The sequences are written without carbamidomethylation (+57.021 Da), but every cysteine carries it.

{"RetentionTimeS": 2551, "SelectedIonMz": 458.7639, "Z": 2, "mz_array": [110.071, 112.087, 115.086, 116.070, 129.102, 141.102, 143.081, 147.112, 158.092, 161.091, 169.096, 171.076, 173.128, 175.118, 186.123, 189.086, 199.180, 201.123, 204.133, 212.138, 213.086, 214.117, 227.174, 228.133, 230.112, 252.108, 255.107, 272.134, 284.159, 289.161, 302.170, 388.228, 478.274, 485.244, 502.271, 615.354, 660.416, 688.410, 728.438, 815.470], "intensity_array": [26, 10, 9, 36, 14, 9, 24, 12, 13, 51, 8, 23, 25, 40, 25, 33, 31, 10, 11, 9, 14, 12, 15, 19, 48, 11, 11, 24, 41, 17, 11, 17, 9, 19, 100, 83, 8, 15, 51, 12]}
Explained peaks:
m/z 112.087: imm. R-NH3
m/z 158.092: y1-NH3
m/z 161.091: a2
m/z 171.076: b2-H2O
m/z 173.128: internal SL-CO
m/z 175.118: y1
m/z 186.123: internal NV-CO
m/z 189.086: b2
m/z 199.180: internal LI-CO
m/z 201.123: internal SL
m/z 214.117: internal NV
m/z 227.174: internal LI
m/z 228.133: internal IN
m/z 272.134: y2-NH3
m/z 284.159: b3-H2O
m/z 289.161: y2
m/z 302.170: b3
m/z 388.228: y3
m/z 485.244: y4-NH3
m/z 502.271: y4
m/z 615.354: y5
m/z 728.438: y6
m/z 815.470: y7
Call: TSLINVNR
Conf.: 99%
Next best: none found
Monoisotopic mass: 915.5138 Da
Share of listed intensity explained: 71%
Cleavages seen: 7 of 7
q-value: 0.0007
Observed mass: 915.513 Da
Stretches of unproven order: none

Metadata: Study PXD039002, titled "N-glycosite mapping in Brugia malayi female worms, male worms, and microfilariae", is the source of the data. Organism of origin: Brugia malayi. Worm lysis in SDS/DTT, FASP trypsin digestion, optional Fbs1-GYR N-glycopeptide enrichment, PNGase F deglycosylation in 18O water; nanoLC C18 (Aurora 25 cm) 180 min gradient, Q Exactive, top-10 stepped-energy HCD, technical triplicates. Conditions of this sample: material: microfilariae; time: microfilariae; treatment: PNGase F deglycosylation in 18O water; extract: total tryptic peptides (no enrichment). Enzyme: trypsin. Spectra were acquired by HCD fragmentation; the instrument was Q Exactive.